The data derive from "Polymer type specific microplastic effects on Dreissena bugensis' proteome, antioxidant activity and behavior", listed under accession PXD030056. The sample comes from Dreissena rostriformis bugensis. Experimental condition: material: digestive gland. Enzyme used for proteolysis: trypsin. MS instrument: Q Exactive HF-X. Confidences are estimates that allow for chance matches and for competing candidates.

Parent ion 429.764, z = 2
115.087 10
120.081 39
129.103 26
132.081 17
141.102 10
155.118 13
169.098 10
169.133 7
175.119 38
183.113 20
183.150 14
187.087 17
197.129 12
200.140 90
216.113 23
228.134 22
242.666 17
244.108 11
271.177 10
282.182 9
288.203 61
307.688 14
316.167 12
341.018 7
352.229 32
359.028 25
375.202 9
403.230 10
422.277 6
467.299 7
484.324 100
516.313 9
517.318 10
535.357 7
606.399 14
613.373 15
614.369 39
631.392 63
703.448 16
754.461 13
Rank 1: NLFPVLR
P(correct): 0.90
Monoisotopic mass: 857.5123 Da | Share of listed intensity explained: 60% | Backbone bonds with an ion: 4 of 6 | From protein: Adenine phosphoribosyltransferase (DPMN_176560, A0A9D4IJR2) | Order not fixed by the main ion series: N1-L2, P4-V5
Labelled peaks: y4 = 484.324, a2 = 200.140, y5 = 631.392, y2 = 288.203, y5-NH3 = 614.369, imm. F = 120.081, y1 = 175.119, b2 = 228.134, y4 2+ = 242.666, y5-NH3 2+ = 307.688, internal PV = 197.129, y2-NH3 = 271.177, b3 = 375.202, y4-NH3 = 467.299, internal PV-CO = 169.133